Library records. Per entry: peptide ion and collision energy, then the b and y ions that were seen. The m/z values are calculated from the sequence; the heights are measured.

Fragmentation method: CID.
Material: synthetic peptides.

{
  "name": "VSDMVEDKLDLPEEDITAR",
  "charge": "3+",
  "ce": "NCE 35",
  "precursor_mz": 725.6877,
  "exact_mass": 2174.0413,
  "ms2": [[246.156,20,"y2+"],[302.135,40,"b3+"],[347.204,100,"y3+"],[433.175,70,"b4+"],[460.288,90,"y4+"],[465.730,999,"y8++"],[509.250,20,"b9++"],[522.272,150,"y9++"],[532.244,90,"b5+"],[566.763,140,"b10++"],[575.315,130,"y5+"],[579.786,20,"y10++"],[623.305,180,"b11++"],[636.328,30,"y11++"],[661.286,60,"b6+"],[671.832,50,"b12++"],[700.375,40,"y12++"],[704.357,260,"y6+"],[736.353,20,"b13++"],[757.888,80,"y13++"],[776.313,40,"b7+"],[800.874,60,"b14++"],[822.410,330,"y14++"],[833.400,180,"y7+"],[858.388,40,"b15++"],[871.944,260,"y15++"],[904.408,30,"b8+"],[914.930,20,"b16++"],[930.453,769,"y8+"],[937.464,110,"y16++"],[965.453,70,"b17++"],[994.978,250,"y17++"],[1000.972,20,"b18++"],[1017.492,30,"b9+"],[1038.494,80,"y18++"],[1043.537,50,"y9+"],[1132.519,200,"b10+"],[1158.564,30,"y10+"],[1245.603,549,"b11+"]]
}

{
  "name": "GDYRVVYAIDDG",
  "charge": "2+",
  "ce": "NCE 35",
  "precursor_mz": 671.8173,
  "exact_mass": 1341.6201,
  "ms2": [[306.093,260,"y3+"],[419.177,160,"y4+"],[427.214,20,"b7++"],[462.732,180,"b8++"],[490.214,210,"y5+"],[492.220,40,"b4+"],[504.261,10,"y9++"],[519.274,330,"b9++"],[576.788,170,"b10++"],[585.793,130,"y10++"],[591.289,100,"b5+"],[634.301,390,"b11++"],[643.307,120,"y11++"],[653.278,589,"y6+"],[690.357,649,"b6+"],[752.346,70,"y7+"],[851.415,30,"y8+"],[853.420,480,"b7+"],[924.457,470,"b8+"],[1037.542,999,"b9+"],[1152.568,90,"b10+"]]
}

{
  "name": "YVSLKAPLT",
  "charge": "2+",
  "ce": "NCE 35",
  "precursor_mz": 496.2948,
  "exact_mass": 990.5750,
  "ms2": [[233.150,10,"y2+"],[263.139,310,"b2+"],[330.202,30,"y3+"],[350.171,30,"b3+"],[365.229,10,"y7++"],[380.224,20,"b7++"],[401.239,30,"y4+"],[414.763,10,"y8++"],[436.766,100,"b8++"],[463.255,30,"b4+"],[529.334,70,"y5+"],[591.350,20,"b5+"],[642.419,50,"y6+"],[662.387,50,"b6+"],[729.451,999,"y7+"],[759.440,40,"b7+"],[872.524,180,"b8+"]]
}

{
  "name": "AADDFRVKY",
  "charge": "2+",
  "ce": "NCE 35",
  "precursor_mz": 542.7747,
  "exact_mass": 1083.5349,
  "ms2": [[182.081,190,"y1+"],[258.108,170,"b3+"],[310.176,170,"y2+"],[338.656,20,"b6++"],[356.711,230,"y5++"],[373.135,260,"b4+"],[409.245,90,"y3+"],[414.224,450,"y6++"],[452.238,410,"b8++"],[471.738,999,"y7++"],[507.256,599,"y8++"],[520.204,170,"b5+"],[565.346,180,"y4+"],[676.305,270,"b6+"],[712.414,589,"y5+"],[775.373,699,"b7+"],[827.441,270,"y6+"],[903.468,390,"b8+"],[942.468,470,"y7+"],[1013.505,20,"y8+"]]
}

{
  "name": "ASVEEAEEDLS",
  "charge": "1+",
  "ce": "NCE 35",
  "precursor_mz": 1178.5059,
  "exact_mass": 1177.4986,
  "ms2": [[516.230,20,"b5+"],[587.267,50,"b6+"],[663.283,30,"y6+"],[716.310,70,"b7+"],[792.326,30,"y7+"],[845.352,150,"b8+"],[921.368,20,"y8+"],[960.379,539,"b9+"],[1020.437,10,"y9+"],[1073.463,999,"b10+"]]
}